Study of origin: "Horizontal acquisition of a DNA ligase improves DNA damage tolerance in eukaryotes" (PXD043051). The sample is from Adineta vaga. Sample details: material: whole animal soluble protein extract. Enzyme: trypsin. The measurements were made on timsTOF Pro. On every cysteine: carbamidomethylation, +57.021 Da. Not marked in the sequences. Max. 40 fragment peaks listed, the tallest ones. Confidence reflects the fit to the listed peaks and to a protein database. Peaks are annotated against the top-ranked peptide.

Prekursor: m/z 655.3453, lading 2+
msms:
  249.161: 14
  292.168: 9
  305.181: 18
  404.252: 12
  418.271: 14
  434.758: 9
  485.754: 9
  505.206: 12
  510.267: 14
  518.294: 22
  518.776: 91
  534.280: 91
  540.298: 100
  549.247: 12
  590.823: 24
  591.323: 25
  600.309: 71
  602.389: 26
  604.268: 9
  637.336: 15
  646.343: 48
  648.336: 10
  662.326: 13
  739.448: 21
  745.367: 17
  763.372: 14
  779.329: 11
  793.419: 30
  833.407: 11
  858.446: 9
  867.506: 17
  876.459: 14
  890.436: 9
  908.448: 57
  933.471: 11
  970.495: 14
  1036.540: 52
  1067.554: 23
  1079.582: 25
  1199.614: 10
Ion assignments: 418.271 y4, 602.389 y6 +AI, 739.448 y7 +H, 867.506 y9 +GA, 1079.582 y11 +PD, 540.298 y11 2+, 590.823 y12 2+ +T, 779.329 b8, 646.343 parent-H2O 2+, 549.247 internal PDGAHA, 591.323 y12 2+ isotope
Matches:
1. ETPDGAHAITIGK (0.99)
PTMs: none | Elemental formula: C56H92N16O20 | Mass error: +6.6 ppm | Intensity explained: 32% | Stretches of unproven order: P3-D4, G5-A6, T10-K13